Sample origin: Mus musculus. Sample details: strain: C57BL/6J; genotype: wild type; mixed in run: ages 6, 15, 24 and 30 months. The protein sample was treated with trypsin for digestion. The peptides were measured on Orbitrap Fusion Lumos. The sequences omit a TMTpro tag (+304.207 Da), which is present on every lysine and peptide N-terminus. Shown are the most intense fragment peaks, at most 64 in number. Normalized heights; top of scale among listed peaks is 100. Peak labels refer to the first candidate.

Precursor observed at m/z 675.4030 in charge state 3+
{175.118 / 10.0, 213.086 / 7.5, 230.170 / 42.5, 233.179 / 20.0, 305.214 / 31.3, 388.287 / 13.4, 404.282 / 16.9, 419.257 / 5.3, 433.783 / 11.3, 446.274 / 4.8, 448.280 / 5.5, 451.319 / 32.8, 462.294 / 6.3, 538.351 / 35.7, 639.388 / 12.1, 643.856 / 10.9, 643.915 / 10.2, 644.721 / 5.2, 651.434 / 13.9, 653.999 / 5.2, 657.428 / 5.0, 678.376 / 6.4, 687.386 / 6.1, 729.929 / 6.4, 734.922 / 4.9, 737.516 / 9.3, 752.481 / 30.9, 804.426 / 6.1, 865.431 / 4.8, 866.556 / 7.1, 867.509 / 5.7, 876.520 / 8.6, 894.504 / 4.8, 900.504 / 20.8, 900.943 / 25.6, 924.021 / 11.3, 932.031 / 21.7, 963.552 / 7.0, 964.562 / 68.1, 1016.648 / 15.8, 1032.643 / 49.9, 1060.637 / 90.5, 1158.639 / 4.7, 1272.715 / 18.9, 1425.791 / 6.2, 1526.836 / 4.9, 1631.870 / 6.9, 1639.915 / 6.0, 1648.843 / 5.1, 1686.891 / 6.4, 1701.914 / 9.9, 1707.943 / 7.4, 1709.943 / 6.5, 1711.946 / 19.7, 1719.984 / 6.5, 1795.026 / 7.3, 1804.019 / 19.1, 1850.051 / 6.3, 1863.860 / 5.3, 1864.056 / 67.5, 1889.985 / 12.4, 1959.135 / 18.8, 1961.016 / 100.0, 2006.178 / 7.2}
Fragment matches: 451.32 (y1 +K), 538.35 (y2 +S), 651.43 (y3 +L), 752.48 (y4 +T), 867.51 (y5 +D), 964.56 (y6 +P), 1158.64 (y8 +GH), 737.52 (b1 +K), 866.56 (b2 +E), 433.78 (b2²⁺), 462.29 (b3²⁺ +G), 1060.64 (b4 +H), 1272.72 (b6 +PD), 687.39 (b7²⁺ +T), 678.38 (b7-H2O²⁺), 734.92 (b8-H2O²⁺), 1032.64 (a4), 305.21 (tag ion)
Best candidate: KEGHPDTLSK
Assignment confidence: 0.99
Modifications: only the fixed ones; Elemental formula: C71[13C]21H153N17[15N]6O26; Theoretical neutral mass: 2023.1884 Da; Mass error: -0.6 ppm; Matched intensity: 41%; Bond coverage: 9 of 9; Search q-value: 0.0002; Organism: Mus musculus; Order not shown by the fragments: none